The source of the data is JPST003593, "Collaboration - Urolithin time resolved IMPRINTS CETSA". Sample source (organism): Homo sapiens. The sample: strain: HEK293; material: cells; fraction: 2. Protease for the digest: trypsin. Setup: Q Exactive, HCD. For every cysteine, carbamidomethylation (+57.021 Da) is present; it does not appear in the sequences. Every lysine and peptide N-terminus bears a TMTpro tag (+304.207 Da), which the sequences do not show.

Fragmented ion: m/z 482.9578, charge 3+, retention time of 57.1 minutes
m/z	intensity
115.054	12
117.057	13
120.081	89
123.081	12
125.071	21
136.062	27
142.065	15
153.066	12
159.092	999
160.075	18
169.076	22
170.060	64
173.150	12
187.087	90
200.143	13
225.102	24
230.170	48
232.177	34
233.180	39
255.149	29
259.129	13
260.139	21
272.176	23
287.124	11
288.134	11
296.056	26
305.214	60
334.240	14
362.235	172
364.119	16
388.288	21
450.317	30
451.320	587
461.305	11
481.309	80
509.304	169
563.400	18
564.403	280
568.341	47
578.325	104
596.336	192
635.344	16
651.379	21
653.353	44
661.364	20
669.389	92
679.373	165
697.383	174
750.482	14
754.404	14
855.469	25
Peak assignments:
ion	m/z
imm F	120.081
imm W	159.092
internal-TW-28	260.139
internal-TW	288.134
intact tag	305.214
a1	334.240
b1	362.235
y1	451.320
a2	481.309
b2	509.304
y2	564.403
a3	568.341
b3-18	578.325
b3	596.336
a4	669.389
b4-18	679.373
b4	697.383
y3	750.482
Possible sequences:
- GFSTWLK, almost certain, 98%
Modified residues: only the fixed ones | Molecular formula: C57[13C]14H109N11[15N]4O16 | Calculated mass: 1445.8528 Da | Error: -0.8 ppm | Backbone bonds with an ion: 6 of 6 | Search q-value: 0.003 | From protein: Moesin (MSN, P26038) | Organism: Homo sapiens | Observed mass: 1445.852 Da | Residues whose order the peaks leave open: none